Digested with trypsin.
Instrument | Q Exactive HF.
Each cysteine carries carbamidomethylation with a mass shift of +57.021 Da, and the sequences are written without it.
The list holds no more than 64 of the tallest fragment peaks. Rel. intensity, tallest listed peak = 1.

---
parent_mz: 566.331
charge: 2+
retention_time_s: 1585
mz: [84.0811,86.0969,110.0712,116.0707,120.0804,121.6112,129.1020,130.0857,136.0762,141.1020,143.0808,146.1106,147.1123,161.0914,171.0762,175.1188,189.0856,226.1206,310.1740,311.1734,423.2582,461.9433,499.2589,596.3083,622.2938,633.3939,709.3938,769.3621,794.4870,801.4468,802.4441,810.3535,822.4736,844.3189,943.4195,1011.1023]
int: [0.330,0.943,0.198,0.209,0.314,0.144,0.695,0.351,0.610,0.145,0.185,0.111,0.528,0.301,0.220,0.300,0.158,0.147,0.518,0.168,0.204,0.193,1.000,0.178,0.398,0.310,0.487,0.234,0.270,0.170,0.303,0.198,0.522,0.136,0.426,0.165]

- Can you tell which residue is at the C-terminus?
  Lysine [K].

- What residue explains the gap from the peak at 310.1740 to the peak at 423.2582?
  The gap is 113.0842, which matches leucine or isoleucine (L/I), residue mass 113.0841.

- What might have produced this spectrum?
  RQVDPLLYK
Confidence: 0.99
Next best: none

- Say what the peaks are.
  147.1123 y1, 310.1740 y2, 423.2582 y3, 633.3939 y5, 499.2589 b4, 596.3083 b5, 709.3938 b6, 822.4736 b7, 129.1020 y1-18, 130.0857 y1-17, 794.4870 a7, 84.0811 imm(K-17), 86.0969 imm(L/I), 136.0762 imm(Y)

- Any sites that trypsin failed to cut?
  n = 1; after R1.

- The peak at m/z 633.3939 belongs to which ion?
  The m/z 633.3939 peak is y5, meaning the last 5 residues (PLLYK), charge 1+.